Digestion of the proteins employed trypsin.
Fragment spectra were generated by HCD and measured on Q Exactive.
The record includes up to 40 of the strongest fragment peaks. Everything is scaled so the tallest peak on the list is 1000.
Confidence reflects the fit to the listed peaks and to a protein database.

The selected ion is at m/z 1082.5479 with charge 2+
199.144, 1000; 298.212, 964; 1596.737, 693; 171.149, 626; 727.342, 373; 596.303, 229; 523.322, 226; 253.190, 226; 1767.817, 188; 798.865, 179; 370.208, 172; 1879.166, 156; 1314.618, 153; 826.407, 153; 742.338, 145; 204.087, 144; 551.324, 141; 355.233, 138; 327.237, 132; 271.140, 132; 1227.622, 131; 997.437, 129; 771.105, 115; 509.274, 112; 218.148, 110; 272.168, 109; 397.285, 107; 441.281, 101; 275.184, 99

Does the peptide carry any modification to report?
Yes. What should be reported: carbamidomethylation on C12.

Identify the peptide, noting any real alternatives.
VVVVGNPANTNC(cam)LVMSQYAK [very strong, 99%]

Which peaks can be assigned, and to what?
171.149 (a2); 199.144 (b2); 218.148 (y2); 271.140 (internal VGN); 298.212 (b3); 355.233 (internal VVVG); 370.208 (internal VVGN); 397.285 (b4); 509.274 (y4); 551.324 (b6-NH3); 596.303 (y5); 727.342 (y6); 798.865 (y14(2+)); 826.407 (y7); 1314.618 (y11); 1596.737 (y14); 1767.817 (y16)

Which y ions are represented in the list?
y2, y4, y5, y6, y7, y11, y14 and y16.

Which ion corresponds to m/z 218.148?
The peak at m/z 218.148 belongs to y2, i.e. the last 2 residues (AK), charge 1+.